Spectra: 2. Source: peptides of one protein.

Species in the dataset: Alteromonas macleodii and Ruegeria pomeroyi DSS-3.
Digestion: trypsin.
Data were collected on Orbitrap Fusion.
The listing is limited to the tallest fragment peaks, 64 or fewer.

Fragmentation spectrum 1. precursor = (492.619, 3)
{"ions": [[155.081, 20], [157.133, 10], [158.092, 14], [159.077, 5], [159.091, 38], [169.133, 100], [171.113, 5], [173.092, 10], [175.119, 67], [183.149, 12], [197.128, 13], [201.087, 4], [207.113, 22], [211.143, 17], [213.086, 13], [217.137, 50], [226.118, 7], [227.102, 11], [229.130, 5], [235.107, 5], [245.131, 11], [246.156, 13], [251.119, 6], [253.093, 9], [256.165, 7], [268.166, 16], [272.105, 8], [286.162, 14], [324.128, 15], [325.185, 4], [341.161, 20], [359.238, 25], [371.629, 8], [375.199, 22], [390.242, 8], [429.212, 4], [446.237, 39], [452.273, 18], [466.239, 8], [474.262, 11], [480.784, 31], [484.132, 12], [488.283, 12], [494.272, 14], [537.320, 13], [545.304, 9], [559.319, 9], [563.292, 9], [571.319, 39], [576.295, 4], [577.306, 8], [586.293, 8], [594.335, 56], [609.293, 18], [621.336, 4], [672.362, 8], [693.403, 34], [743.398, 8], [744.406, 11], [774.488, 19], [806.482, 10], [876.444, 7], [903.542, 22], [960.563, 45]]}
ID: LMSAIGPLVGFSKR (99%)
Peaks accounted for: y1 175.119, y5 594.335, a2 217.137, y9 960.563, y6 693.403, y9^2 480.784, y8 903.542, y8^2 452.273, int(IGP) 268.166, y1-17 158.092, y4 537.320, b2 245.131, y7 806.482, y3 390.242, y5-17 577.306

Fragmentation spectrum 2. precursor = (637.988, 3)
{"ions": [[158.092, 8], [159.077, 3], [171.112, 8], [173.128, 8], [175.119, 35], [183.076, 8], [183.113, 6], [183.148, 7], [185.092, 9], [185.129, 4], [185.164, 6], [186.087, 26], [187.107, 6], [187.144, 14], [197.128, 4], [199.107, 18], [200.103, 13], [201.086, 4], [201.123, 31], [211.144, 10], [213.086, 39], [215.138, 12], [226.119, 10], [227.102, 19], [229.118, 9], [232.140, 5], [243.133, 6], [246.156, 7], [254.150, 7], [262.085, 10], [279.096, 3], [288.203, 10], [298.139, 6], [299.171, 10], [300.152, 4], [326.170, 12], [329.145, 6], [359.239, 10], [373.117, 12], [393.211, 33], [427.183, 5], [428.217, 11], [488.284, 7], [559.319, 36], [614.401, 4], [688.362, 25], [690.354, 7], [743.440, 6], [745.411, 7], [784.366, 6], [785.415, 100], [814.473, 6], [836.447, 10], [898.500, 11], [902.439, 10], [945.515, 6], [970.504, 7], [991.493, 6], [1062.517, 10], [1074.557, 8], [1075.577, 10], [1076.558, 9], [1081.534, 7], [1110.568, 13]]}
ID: ANLELTC(cam)PDLPEAEIAR (99%)
Peaks accounted for: y7 785.415, int(PD) 213.086, y5 559.319, y1 175.119, y7^2 393.211, int(DL-28) 201.123, b2 186.087, y6 688.362, int(PE) 227.102, int(PE-28) 199.107, int(LT-28) 187.144, y10 1110.568, int(PDL) 326.170, int(C(cam)PD) 373.117, int(LT) 215.138, y8 898.500, b4 428.217, b3 299.171, int(LP) 211.144, y3 359.239, int(TC(cam)) 262.085, int(PD-28) 185.092, int(DL) 229.118, a2 158.092, int(EA-18) 183.076, int(LP-28) 183.148, y2 246.156, y4 488.284, b7-18 784.366, int(LE) 243.133, int(PEA) 298.139, int(PEAE) 427.183, int(LT-18) 197.128, int(EA) 201.086, int(IA) 185.129

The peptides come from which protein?
Lipid A biosynthesis lauroyl acyltransferase, putative (SPO2310, Q5LR22, Ruegeria pomeroyi).

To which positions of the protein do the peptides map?
LMSAIGPLVGFSKR (45-58), ANLELTCPDLPEAEIAR (61-77).

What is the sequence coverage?
The coverage comes to 31 of 308 residues, or 10%.